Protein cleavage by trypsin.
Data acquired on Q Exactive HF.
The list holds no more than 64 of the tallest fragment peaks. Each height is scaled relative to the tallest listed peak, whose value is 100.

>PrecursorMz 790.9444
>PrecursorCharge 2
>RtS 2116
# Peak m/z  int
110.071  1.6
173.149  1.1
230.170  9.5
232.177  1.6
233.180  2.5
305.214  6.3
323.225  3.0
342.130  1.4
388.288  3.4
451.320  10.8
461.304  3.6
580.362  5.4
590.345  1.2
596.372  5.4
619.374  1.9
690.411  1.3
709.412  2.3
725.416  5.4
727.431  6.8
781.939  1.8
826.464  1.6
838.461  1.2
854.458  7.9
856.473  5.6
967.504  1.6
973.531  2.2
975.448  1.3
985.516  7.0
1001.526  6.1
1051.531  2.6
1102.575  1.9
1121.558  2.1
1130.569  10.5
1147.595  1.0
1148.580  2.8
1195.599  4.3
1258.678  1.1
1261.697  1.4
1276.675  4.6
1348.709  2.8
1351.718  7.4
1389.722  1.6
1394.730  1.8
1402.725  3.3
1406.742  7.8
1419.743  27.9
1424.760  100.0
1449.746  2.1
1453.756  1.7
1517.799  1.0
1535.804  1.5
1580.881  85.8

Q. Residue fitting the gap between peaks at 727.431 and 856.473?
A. A gap of 129.042 fits glutamate (E), residue mass 129.043.

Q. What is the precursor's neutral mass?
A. 1579.874 Da = 2 × (m/z − 1.00728).

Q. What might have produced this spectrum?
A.
#1 YK(tmtpro)EEFEK(tmtpro) [0.99]

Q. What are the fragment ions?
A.
* 305.214 = tag ion
* 451.320 = y1
* 580.362 = y2
* 596.372 = b2
* 709.412 = y6++
* 725.416 = b3
* 727.431 = y3
* 781.939 = p-H2O++
* 826.464 = a4
* 838.461 = y4-H2O
* 854.458 = b4
* 856.473 = y4
* 967.504 = y5-H2O
* 973.531 = a5
* 985.516 = y5
* 1001.526 = b5
* 1102.575 = a6
* 1130.569 = b6
* 1580.881 = p

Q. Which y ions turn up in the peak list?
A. y1, y2, y3, y4, y5 and y6.